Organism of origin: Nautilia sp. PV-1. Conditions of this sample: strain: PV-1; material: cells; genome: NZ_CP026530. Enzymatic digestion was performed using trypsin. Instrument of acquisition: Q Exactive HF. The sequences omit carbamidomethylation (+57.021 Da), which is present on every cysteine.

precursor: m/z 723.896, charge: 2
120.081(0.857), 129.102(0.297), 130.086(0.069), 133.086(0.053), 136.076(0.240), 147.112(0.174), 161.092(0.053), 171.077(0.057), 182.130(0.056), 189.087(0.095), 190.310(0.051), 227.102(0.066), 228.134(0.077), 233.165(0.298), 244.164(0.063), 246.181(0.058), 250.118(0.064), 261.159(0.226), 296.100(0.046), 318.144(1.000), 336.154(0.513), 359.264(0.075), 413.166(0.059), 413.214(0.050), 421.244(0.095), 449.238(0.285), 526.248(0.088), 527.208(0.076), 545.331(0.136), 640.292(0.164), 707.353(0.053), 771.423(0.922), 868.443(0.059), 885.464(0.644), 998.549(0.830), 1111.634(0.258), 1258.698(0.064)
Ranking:
1) STFIINPEGEIVK	very strong
Modified residues: none
Explained intensity: 89%
Cleavages seen: 9 of 12
Fragment ions:
318.144 b3-H2O
771.423 y7
120.081 F immonium
998.549 y9
885.464 y8
336.154 b3
233.165 int(FI-CO)
129.102 y1-H2O
449.238 b4
1111.634 y10
261.159 int(FI)
147.112 y1
545.331 y5
189.087 b2
421.244 a4
526.248 int(PEGEI)
228.134 int(IN)
359.264 y3
130.086 y1-NH3
227.102 int(PE)
1258.698 y11
413.166 int(PEGE)
868.443 y8-NH3
246.181 y2
171.077 b2-H2O
161.092 a2